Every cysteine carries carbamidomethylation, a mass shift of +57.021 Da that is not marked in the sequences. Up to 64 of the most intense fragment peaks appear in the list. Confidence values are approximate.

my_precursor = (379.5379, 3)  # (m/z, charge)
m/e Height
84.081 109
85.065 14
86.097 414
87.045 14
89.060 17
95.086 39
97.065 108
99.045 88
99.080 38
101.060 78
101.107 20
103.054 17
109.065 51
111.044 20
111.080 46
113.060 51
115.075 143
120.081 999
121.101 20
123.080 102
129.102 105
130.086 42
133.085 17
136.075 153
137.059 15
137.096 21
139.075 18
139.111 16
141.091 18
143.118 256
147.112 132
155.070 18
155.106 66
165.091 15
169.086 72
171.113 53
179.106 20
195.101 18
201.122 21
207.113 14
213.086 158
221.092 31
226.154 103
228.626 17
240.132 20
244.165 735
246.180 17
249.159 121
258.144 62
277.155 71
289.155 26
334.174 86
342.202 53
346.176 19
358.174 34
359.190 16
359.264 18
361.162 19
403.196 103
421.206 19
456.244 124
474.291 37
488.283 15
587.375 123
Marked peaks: [(84.081, "immonium K-NH3"), (86.097, "immonium L/I"), (101.107, "immonium K"), (120.081, "immonium F"), (129.102, "y1-H2O"), (130.086, "y1-NH3"), (136.075, "immonium Y"), (143.118, "GI-CO internal"), (147.112, "y1"), (171.113, "GI internal"), (201.122, "IS internal"), (213.086, "PD internal"), (221.092, "YG internal"), (226.154, "y2-H2O"), (228.626, "y4^2"), (240.132, "GIS-H2O internal"), (244.165, "y2"), (249.159, "a2"), (258.144, "GIS internal"), (277.155, "b2"), (334.174, "b3"), (359.190, "y3"), (421.206, "YGIS internal"), (456.244, "y4")]
Top hit: IYGISFPDPK
Chance of being right: 0.98
Other candidates: n/a
Monoisotopic mass: 1135.5914 Da
Error: +0.4 ppm
Bonds covered: 6 of 9
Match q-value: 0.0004
Protein match: Threonine--tRNA ligase 1, cytoplasmic (Tars1, Q9D0R2)
Protein's organism: Mus musculus
Measured neutral mass: 1135.592 Da

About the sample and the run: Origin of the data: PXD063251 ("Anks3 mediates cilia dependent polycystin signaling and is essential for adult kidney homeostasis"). The origin of the sample is Mus musculus. Recorded for this sample: strain: Pkd1 flox/flox; Pax8rtTA; TetOCre; material: primary kidney cell culture; extract: anti-Anks3 immunoprecipitate, 75 kDa gel band. The peptides come from proteins digested with trypsin. Which instrument? Q Exactive Plus.